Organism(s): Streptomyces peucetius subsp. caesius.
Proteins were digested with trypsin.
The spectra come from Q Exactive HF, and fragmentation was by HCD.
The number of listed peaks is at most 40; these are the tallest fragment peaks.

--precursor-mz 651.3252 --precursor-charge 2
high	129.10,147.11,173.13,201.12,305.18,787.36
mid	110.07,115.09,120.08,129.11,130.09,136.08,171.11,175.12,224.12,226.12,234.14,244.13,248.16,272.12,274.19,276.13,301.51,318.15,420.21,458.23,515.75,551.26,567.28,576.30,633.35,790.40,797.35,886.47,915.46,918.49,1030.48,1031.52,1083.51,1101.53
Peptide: SLADKGYFDGTK [99%]
Modified residues: none
Formula: C58H88N14O20
Theoretical neutral mass: 1300.6299 Da
Error: +4.5 ppm
Cleavages seen: 9 of 11
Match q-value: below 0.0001
From protein: Peptidylprolyl isomerase (OGH68_06200, A0ABY6I294)
Organism: Streptomyces peucetius
Residues whose order the peaks leave open: S1-L2, G6-Y7
Assignments: 173.13 = a2, 129.10 = y1-H2O, 201.12 = b2, 787.36 = y7, 305.18 = y3, 147.11 = y1, 130.09 = y1-NH3, 915.46 = y8, 1030.48 = y9, 1101.53 = y10, 244.13 = internal DK, 120.08 = imm(F), 551.26 = y10²⁺, 567.28 = y5, 136.08 = imm(Y), 458.23 = y8²⁺, 515.75 = y9²⁺, 1083.51 = y10-H2O, 420.21 = y4, 248.16 = y2